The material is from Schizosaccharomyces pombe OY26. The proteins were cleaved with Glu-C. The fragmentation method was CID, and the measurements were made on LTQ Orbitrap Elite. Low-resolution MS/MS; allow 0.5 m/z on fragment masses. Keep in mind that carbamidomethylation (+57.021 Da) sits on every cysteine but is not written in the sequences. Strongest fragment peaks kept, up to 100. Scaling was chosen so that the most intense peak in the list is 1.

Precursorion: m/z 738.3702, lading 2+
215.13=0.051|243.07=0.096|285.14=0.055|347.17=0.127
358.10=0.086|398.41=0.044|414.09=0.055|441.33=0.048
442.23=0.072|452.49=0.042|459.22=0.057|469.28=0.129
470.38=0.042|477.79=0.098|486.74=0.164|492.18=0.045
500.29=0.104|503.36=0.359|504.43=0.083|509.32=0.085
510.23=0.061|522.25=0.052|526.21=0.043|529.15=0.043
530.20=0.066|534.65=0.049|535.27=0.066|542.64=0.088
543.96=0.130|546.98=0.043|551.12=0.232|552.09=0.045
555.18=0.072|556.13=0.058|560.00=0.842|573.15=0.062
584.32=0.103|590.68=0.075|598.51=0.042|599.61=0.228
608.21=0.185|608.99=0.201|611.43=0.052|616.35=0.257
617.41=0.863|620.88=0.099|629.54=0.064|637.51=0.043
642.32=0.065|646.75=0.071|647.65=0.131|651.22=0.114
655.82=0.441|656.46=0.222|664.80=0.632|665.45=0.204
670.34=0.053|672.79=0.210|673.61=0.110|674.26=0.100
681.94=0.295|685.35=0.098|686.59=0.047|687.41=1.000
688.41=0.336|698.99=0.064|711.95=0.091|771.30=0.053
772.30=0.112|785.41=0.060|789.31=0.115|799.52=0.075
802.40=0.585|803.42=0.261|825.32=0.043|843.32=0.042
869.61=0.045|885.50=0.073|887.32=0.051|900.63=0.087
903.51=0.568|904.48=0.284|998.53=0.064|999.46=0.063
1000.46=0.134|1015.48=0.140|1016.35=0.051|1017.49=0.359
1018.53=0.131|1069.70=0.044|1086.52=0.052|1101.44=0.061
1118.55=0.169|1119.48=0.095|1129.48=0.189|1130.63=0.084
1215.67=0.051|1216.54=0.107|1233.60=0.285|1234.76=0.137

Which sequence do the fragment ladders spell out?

Precursor at m/z 738.3702 and 2+, hence neutral mass 1474.726 Da.

y ladder as read from the C-terminus, with water plus a proton (19.018) as the base:
y? 347.17: +328.15 = a gap that this step does not resolve
y? 503.36: +156.19 = R
y? 616.35: +112.99 = L/I
y? 687.41: +71.06 = A
y? 802.40: +114.99 = D
y? 903.51: +101.11 = T
y? 1017.49: +113.98 = N
y? 1118.55: +101.06 = T
y? 1233.60: +115.05 = D
MH+ - last y ion: 242.13 = possibly E + L/I, or K/Q + N

b ions: N-terminus first, starting mass one proton (1.007):
b2 243.07: +242.06 = possibly E + L/I, or K/Q + N
b3 358.10: +115.03 = D
b4 459.22: +101.12 = T
b5 573.15: +113.93 = N
b6 674.26: +101.11 = T
b7 789.31: +115.05 = D
b? 1129.48: +340.17 = a gap that this step does not resolve
How far from the last b ion to MH+ minus water? 328.24 = a gap that this step does not resolve

That gives (242.06 Da)DTNTDALR(328.15 Da); these steps do not settle the rest. Any L could be I.

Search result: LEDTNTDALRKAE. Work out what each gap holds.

The gap of 242.06 is LE, calculated 242.127.
The gap of 328.15 is KAE, calculated 328.175.
Total: 1474.726 Da calculated, 1474.726 Da from the precursor.

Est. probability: 99%
Assignments:
  347.17 y3
  503.36 y4
  616.35 y5
  687.41 y6
  802.40 y7
  903.51 y8
  1017.49 y9
  509.32 y9^2+
  1118.55 y10
  560.00 y10^2+
  1233.60 y11
  617.41 y11^2+
  681.94 y12^2+
  243.07 b2
  358.10 b3
  459.22 b4
  573.15 b5
  674.26 b6
  789.31 b7
  1129.48 b10
  664.80 b12^2+
  670.34 y6-NH3
  785.41 y7-NH3
  885.50 y8-H2O
  1000.46 y9-NH3
  1215.67 y11-H2O
  1216.54 y11-NH3
  555.18 b5-H2O
  771.30 b7-H2O
  772.30 b7-NH3
  843.32 b8-NH3
  215.13 a2
  504.43 y4 iso1
  688.41 y6 iso1
  803.42 y7 iso1
  904.48 y8 iso1
  1018.53 y9 iso1
  1119.48 y10 iso1
  1130.63 b10 iso1
  1234.76 y11 iso1